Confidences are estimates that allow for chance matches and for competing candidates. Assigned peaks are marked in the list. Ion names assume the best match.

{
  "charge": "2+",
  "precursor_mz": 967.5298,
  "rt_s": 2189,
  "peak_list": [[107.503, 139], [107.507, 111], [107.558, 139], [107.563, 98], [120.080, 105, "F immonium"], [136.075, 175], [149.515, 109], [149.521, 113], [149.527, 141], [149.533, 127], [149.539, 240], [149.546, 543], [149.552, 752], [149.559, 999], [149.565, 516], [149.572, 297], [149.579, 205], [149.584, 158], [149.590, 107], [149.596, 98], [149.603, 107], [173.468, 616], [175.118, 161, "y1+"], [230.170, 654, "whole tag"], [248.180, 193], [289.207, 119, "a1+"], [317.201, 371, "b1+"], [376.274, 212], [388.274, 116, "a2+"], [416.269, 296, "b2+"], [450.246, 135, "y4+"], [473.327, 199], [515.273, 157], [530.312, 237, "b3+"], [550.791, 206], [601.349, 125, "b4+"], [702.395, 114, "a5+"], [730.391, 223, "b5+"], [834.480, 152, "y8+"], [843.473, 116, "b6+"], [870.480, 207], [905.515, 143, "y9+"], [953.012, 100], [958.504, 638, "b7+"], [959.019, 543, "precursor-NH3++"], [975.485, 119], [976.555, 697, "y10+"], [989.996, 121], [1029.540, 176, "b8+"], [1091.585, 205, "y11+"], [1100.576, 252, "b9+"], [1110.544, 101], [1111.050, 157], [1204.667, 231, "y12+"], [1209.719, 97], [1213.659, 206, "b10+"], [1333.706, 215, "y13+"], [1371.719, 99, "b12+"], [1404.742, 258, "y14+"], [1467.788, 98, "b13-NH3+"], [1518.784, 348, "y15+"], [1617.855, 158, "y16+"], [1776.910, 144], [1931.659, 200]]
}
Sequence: (tmt)-SVNAELDAALASIFAGR
Reliability: very high
Also possible: none found
Mods: a TMT 6/10/11-plex tag on the N-terminus | Chemical formula: C82[13C]4H141N22[15N]O27 | Matched intensity: 47% | Cleavages seen: 13 of 16 | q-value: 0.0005 | From protein: Ubiquitin ligase activity-like protein (CTHT_0025600, G0S608) | Protein positions: 155-171 | Residues the ladder does not order: A11-S12, F14-G16

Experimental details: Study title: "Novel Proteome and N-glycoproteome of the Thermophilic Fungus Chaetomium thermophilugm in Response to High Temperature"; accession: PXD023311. The origin of the sample is Thermochaetoides thermophila. The digest was prepared with trypsin. Instrument used: Q Exactive Plus. Fragmentation used: HCD.